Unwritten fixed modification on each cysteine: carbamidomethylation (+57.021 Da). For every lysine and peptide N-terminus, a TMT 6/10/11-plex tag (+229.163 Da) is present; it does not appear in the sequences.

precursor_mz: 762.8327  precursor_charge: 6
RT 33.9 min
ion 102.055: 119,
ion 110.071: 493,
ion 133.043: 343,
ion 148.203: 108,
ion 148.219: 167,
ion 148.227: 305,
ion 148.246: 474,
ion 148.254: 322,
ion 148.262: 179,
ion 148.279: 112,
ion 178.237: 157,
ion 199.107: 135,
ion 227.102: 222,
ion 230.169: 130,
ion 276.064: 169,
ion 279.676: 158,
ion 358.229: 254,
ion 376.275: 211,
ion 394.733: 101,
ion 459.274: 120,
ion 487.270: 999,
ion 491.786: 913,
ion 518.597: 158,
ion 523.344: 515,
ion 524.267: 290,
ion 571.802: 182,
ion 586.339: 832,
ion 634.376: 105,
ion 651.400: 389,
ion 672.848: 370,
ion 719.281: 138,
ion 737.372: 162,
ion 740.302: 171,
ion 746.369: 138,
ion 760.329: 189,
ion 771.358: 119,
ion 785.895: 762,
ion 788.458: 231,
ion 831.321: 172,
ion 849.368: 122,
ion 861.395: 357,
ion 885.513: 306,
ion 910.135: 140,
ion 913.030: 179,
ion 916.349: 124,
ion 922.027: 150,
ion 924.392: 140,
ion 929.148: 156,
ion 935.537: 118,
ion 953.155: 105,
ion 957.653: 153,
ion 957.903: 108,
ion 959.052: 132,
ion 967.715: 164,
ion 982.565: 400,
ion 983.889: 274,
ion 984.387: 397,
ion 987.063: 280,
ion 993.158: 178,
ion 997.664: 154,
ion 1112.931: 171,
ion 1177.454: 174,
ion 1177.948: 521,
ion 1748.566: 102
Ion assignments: y1 at 376.28, y2 at 523.34, y3 at 651.40, y4 at 788.46, y4 2+ at 394.73, y5 at 885.51, y6 at 982.57, y6 2+ at 491.79, y7 2+ at 571.80, y9 2+ at 672.85, y10 2+ at 737.37, y11 2+ at 785.90, y11 3+ at 524.27, b1 at 358.23, b2 at 487.27, b3 at 586.34, b4 at 746.37, b5 at 861.40, b15 2+ at 983.89, b17 2+ at 1112.93, b18 2+ at 1177.45, b21 3+ at 922.03, b22 3+ at 967.72, y3-NH3 at 634.38, a2 at 459.27, TP internal at 199.11, PE internal at 227.10, CD internal at 276.06, imm. E at 102.06, imm. H at 110.07, imm. C(cam) at 133.04, whole tag at 230.17, b15 2+ M+1 at 984.39
Top hit: QEVCDGENDCRDGSDEEEHLCHTPETTCPPHQFK [99%]
Modifications: only the fixed ones
Protein match: EGF-like domain-containing protein (LRP2, A0ABI8A380)
Position in protein: 3048-3081
Precursor neutral mass: 4570.953 Da

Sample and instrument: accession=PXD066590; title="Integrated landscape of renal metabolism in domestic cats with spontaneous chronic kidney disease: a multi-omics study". Derived from Felis catus. Sample conditions: material: kidney cortex. Proteolysis was carried out with trypsin. Source instrument: Orbitrap Fusion Lumos.